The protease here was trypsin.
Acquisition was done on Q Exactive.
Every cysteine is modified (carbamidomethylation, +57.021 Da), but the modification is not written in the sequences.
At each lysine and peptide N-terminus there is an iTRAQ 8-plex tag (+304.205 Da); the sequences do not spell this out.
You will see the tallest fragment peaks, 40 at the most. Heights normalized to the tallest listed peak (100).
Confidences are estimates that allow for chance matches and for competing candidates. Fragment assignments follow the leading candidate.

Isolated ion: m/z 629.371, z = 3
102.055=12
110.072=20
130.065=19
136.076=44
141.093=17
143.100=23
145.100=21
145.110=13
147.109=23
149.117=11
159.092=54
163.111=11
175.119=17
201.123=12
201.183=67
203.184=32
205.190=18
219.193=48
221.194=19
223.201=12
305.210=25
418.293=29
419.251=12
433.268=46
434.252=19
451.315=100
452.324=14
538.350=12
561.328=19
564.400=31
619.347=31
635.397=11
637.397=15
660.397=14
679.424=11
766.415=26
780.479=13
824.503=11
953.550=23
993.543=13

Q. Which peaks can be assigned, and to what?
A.
- 451.315: y1 +K
- 564.400: y2 +I
- 679.424: y3 +D
- 780.479: y4 +T
- 433.268: b1 +Q
- 619.347: b2 +W
- 766.415: b3 +F
- 993.543: b5 +IN
- 159.092: imm(W)
- 305.210: whole tag

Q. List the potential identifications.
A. QWFINITDIK - high, 99%

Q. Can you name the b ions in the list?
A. b1, b2, b3 and b5.

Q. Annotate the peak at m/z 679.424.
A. At m/z 679.424: y3, corresponding to the last 3 residues (DIK), charge 1+.

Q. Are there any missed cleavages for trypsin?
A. Count: 0.

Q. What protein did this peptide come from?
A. Isoleucine--tRNA ligase, mitochondrial (IARS2, Q9NSE4), residues 480 to 489.